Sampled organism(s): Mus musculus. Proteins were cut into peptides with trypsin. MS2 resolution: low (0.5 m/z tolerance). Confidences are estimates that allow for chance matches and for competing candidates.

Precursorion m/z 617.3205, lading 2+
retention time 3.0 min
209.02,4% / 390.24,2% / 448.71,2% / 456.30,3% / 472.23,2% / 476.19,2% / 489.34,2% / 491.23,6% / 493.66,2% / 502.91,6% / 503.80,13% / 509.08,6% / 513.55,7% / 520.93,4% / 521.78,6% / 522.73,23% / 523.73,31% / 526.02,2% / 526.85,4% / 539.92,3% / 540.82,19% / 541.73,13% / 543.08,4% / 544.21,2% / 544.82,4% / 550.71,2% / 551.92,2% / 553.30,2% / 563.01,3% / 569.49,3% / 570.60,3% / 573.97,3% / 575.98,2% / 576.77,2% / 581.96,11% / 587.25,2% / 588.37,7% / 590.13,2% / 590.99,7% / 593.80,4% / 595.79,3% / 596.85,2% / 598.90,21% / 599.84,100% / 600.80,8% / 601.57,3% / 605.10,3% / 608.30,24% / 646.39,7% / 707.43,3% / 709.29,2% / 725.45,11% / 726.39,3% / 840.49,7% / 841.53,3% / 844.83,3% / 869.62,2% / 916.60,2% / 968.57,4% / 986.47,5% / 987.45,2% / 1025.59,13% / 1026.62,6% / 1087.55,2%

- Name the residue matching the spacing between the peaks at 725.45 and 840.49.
  Here the gap is 115.04, a match for aspartate (D) with its residue mass of 115.03.

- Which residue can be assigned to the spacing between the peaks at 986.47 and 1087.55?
  The spacing comes out at 101.08. That corresponds to threonine (T), residue mass 101.05.

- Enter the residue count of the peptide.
  12 residues.

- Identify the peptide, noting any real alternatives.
  AHGKDHPTAATK
Match confidence: 99%
Alternative assignments: none

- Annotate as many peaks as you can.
  y4 (390.24), y11²⁺ (581.96), y6 (588.37), p-H2O²⁺ (608.30), b6 (646.39), y7-H2O (707.43), y7 (725.45), y8 (840.49), y8+i (841.53), b10 (986.47), b10+i (987.45), y10 (1025.59), y10+i (1026.62), b11 (1087.55)

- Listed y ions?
  y4, y6, y7, y8, y10 and y11.

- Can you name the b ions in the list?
  b6, b10 and b11.